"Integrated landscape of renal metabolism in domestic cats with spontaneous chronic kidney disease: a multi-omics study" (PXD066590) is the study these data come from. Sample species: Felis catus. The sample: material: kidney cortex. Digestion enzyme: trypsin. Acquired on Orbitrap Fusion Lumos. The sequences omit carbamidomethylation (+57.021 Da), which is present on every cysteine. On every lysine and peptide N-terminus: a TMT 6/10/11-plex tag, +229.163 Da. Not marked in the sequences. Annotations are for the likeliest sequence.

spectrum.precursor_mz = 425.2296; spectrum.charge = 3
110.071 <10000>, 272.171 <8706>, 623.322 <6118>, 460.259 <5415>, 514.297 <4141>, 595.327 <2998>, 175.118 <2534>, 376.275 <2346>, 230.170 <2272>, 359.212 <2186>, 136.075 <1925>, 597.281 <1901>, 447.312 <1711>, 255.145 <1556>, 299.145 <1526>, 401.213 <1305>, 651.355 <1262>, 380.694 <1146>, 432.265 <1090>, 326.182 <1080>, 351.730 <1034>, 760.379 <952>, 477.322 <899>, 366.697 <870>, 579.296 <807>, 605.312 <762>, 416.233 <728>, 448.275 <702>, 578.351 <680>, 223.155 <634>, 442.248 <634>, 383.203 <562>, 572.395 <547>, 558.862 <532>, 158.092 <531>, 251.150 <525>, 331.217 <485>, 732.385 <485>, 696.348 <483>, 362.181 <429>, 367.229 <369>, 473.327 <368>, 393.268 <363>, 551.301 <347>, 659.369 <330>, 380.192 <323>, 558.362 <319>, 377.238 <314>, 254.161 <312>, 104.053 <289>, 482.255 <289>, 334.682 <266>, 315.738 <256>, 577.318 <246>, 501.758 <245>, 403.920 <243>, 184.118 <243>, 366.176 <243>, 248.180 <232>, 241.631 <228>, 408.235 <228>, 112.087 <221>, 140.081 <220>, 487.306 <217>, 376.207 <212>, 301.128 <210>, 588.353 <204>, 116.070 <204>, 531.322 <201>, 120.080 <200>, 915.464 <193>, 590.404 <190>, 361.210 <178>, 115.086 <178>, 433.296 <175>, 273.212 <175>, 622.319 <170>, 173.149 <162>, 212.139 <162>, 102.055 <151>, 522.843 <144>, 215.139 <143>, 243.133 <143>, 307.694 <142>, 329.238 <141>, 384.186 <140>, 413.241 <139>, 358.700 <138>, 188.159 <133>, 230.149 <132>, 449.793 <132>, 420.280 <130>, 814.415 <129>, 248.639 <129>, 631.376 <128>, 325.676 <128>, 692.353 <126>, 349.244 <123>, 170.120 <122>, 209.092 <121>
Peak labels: 175.118 y1 +R | 272.171 y2 +P | 401.213 y3 +E | 514.297 y4 +I | 651.355 y5 +H | 326.182 y5(2+) | 814.415 y6 +Y | 915.464 y7 +T | 359.212 b1 +E | 460.259 b2 +T | 623.322 b3 +Y | 760.379 b4 +H | 380.694 b4(2+) | 501.758 b6(2+) +IE | 158.092 y1-NH3 | 254.161 y2-H2O | 255.145 y2-NH3 | 383.203 y3-H2O | 384.186 y3-NH3 | 442.248 b2-H2O | 605.312 b3-H2O | 331.217 a1 | 432.265 a2 | 595.327 a3 | 732.385 a4 | 215.139 int. IE-CO | 223.155 int. HI-CO | 243.133 int. IE | 251.150 int. HI | 301.128 int. YH | 362.181 int. HIE-H2O | 380.192 int. HIE | 102.055 imm. E | 110.071 imm. H | 112.087 imm. R-NH3 | 136.075 imm. Y | 230.170 whole tag
ID: ETYHIEPR
Conf.: 99%
Also possible: nothing close
Modified residues: only the fixed ones
Molecular formula: C54[13C]4H89N14[15N]O17
Theoretical neutral mass: 1272.6665 Da
Share of listed intensity explained: 71%
Bond coverage: 7 of 7
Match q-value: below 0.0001
Organism: Felis catus
Order not shown by the fragments: none